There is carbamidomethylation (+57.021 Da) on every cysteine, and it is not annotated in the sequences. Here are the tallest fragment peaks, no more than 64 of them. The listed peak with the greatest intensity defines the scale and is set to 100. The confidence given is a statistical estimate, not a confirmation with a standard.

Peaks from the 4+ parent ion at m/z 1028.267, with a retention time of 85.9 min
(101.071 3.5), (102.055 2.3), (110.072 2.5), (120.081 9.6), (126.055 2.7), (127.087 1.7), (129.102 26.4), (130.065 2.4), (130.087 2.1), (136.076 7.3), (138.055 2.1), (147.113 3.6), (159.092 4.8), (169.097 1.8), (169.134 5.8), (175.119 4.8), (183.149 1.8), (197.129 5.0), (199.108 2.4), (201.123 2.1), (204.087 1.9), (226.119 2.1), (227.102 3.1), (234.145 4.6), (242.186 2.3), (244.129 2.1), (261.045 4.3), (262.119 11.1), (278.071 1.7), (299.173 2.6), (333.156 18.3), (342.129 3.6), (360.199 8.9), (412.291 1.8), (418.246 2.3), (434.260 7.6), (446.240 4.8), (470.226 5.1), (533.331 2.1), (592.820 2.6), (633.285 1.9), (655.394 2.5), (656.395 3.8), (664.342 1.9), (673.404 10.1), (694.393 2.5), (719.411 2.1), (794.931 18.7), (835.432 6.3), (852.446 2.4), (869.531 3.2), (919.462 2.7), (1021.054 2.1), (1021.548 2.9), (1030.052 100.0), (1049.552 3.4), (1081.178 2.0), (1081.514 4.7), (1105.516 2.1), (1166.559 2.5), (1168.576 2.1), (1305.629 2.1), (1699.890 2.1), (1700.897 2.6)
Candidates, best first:
* FNALKVPVPEDKYTAQVDAEEKEDVKSCAEWVSLSK [fairly confident, 90%]
Elemental formula: C182H285N45O61S
Theoretical neutral mass: 4109.0303 Da
Explained intensity: 41%
Bond coverage: 12 of 35
Protein match: ATP synthase peripheral stalk subunit d, mitochondrial (ATP5PD, O75947)
Assignments: {"101.071": "Q immonium", "102.055": "E immonium", "120.081": "F immonium", "129.102": "y1-H2O", "130.087": "y1-NH3", "136.076": "Y immonium", "147.113": "y1", "159.092": "W immonium", "234.145": "y2", "262.119": "b2", "299.173": "NAL internal", "333.156": "b3", "342.129": "PED internal", "412.291": "ALKV internal", "418.246": "a4", "434.260": "y4", "446.240": "b4", "470.226": "PEDK internal", "533.331": "y5", "633.285": "PEDKY internal", "655.394": "b6-H2O", "673.404": "b6", "719.411": "y6", "869.531": "b8", "1081.178": "y28 3+", "1081.514": "y28 3+ M+1", "1105.516": "y19 2+", "1166.559": "y10"}

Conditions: The sample originates from Homo sapiens. Proteins were proteolysed with trypsin. Peptides were fragmented with HCD.